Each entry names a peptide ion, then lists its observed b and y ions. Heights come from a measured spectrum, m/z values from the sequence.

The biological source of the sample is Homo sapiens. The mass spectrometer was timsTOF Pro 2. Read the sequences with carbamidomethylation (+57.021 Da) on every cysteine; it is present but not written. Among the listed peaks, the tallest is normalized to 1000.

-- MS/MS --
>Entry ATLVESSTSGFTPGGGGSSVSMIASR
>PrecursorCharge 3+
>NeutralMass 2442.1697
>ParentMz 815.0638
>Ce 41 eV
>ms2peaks
382.210 <278> <y(7) 2+>
385.245 <110> <b(4)>
446.272 <181> <y(4)>
514.287 <180> <b(5)>
577.313 <122> <y(5)>
631.812 <1000> <y(14) 2+>
664.345 <116> <y(6)>
682.335 <198> <y(15) 2+>
688.351 <184> <b(7)>
763.413 <237> <y(7)>
789.399 <197> <b(8)>
850.445 <110> <y(8)>
878.420 <138> <y(19) 2+>
921.936 <212> <y(20) 2+>
937.477 <161> <y(9)>
994.499 <155> <y(10)>
1029.974 <188> <y(22) 2+>
1051.520 <206> <y(11)>
1080.521 <91> <b(11)>
1108.542 <188> <y(12)>
1165.563 <157> <y(13)>
1181.568 <140> <b(12)>
1262.616 <240> <y(14)>

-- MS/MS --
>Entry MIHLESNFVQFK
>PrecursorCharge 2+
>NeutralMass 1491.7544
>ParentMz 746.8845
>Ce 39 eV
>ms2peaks
382.191 <698> <b(3)>
495.275 <611> <b(4)>
624.317 <540> <b(5)>
668.377 <180> <y(5)>
972.461 <1000> <b(8)>
998.494 <446> <y(8)>
1071.529 <597> <b(9)>
1111.578 <540> <y(9)>
1199.588 <676> <b(10)>

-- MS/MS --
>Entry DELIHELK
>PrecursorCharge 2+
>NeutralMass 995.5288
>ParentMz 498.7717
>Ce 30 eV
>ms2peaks
245.077 <664> <b(2)>
260.197 <579> <y(2)>
358.161 <1000> <b(3)>
389.239 <289> <y(3)>
526.298 <813> <y(4)>
608.304 <451> <b(5)>
639.382 <962> <y(5)>
737.346 <541> <b(6)>
752.466 <821> <y(6)>
850.430 <375> <b(7)>
881.509 <251> <y(7)>

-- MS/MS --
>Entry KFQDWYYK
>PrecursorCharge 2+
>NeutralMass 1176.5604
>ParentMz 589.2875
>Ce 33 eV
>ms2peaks
276.171 <631> <b(2)>
310.176 <513> <y(2)>
473.239 <644> <y(3)>
519.256 <456> <b(4)>
659.319 <331> <y(4)>
705.336 <1000> <b(5)>
774.346 <675> <y(5)>
868.399 <238> <b(6)>
902.404 <681> <y(6)>
1031.462 <369> <b(7)>
1049.473 <219> <y(7)>

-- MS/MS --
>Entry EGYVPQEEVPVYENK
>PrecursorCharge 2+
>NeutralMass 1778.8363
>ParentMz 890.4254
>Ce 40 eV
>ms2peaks
449.203 <1000> <b(4)>
553.262 <809> <y(4)>
674.314 <809> <b(6)>
749.383 <336> <y(6)>
803.357 <557> <b(7)>
848.451 <550> <y(7)>
977.494 <595> <y(8)>
1031.468 <863> <b(9)>
1106.536 <664> <y(9)>
1234.595 <557> <y(10)>
1331.648 <802> <y(11)>

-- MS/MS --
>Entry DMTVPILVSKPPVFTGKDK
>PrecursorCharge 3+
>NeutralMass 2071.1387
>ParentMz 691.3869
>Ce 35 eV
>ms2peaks
348.122 <587> <b(3)>
494.777 <538> <y(9) 2+>
695.372 <393> <y(6)>
708.417 <419> <y(13) 2+>
764.958 <367> <y(14) 2+>
813.485 <1000> <y(15) 2+>
863.019 <396> <y(16) 2+>
891.493 <223> <y(8)>
913.543 <535> <y(17) 2+>
988.546 <335> <y(9)>
1116.641 <113> <y(10)>
1203.673 <26> <y(11)>
1302.742 <396> <y(12)>

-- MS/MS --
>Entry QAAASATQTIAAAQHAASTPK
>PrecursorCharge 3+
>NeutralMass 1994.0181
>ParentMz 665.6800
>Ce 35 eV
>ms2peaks
271.140 <569> <b(3)>
420.222 <44> <y(8) 2+>
429.209 <544> <b(5)>
491.259 <490> <y(10) 2+>
503.282 <348> <y(5)>
526.778 <657> <y(11) 2+>
574.320 <427> <y(6)>
583.320 <642> <y(12) 2+>
633.844 <505> <y(13) 2+>
697.873 <809> <y(14) 2+>
711.360 <206> <b(15) 2+>
711.378 <461> <y(7)>
748.397 <500> <y(15) 2+>
783.915 <902> <y(16) 2+>
827.431 <726> <y(17) 2+>
839.437 <343> <y(8)>
862.950 <686> <y(18) 2+>
898.469 <1000> <y(19) 2+>
933.987 <892> <y(20) 2+>
981.511 <892> <y(10)>
1052.548 <363> <y(11)>
1165.632 <392> <y(12)>
1266.680 <230> <y(13)>

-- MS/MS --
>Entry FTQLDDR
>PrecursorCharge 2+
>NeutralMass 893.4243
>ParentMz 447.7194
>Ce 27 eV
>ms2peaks
290.146 <355> <y(2)>
377.182 <645> <b(3)>
405.173 <833> <y(3)>
518.257 <446> <y(4)>
605.293 <618> <b(5)>
720.320 <1000> <b(6)>